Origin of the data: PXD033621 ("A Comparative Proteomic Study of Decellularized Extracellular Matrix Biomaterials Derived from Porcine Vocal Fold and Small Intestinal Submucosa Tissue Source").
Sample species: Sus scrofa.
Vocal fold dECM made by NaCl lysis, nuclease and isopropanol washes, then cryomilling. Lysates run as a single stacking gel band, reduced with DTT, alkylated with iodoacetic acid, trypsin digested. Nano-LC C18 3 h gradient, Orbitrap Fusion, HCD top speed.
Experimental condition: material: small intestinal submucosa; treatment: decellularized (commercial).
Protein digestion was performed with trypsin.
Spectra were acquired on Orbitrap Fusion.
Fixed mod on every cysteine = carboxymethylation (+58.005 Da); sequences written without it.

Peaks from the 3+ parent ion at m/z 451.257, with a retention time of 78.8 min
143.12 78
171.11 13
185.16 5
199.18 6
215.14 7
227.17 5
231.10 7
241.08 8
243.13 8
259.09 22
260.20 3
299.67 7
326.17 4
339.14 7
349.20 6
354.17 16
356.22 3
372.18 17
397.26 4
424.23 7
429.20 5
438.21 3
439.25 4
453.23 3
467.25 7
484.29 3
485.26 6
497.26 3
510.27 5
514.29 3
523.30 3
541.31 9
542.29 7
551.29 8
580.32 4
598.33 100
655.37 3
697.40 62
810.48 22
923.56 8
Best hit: GLEELLVGGSHLK (prob. 0.99)
Chemical formula: C60H102N16O19; Monoisotopic mass: 1350.7507 Da; Share of listed intensity explained: 88%; Bonds covered: 9 of 12; Observed mass: 1350.749 Da
Annotated peaks: 143.12 [a2], 171.11 [b2], 199.18 [int LL-CO], 215.14 [int LE-CO], 227.17 [int LL], 231.10 [int EE-CO], 241.08 [int EE-H2O], 243.13 [int LE], 259.09 [int EE], 260.20 [y2], 299.67 [y6++], 339.14 [int GGSH], 349.20 [y7++], 354.17 [int LEE-H2O], 356.22 [int ELL], 372.18 [int LEE], 397.26 [y3], 429.20 [b4], 484.29 [y4], 485.26 [int LEEL], 523.30 [y5-H2O], 541.31 [y5], 580.32 [y6-H2O], 598.33 [y6], 655.37 [b6], 697.40 [y7], 810.48 [y8], 923.56 [y9]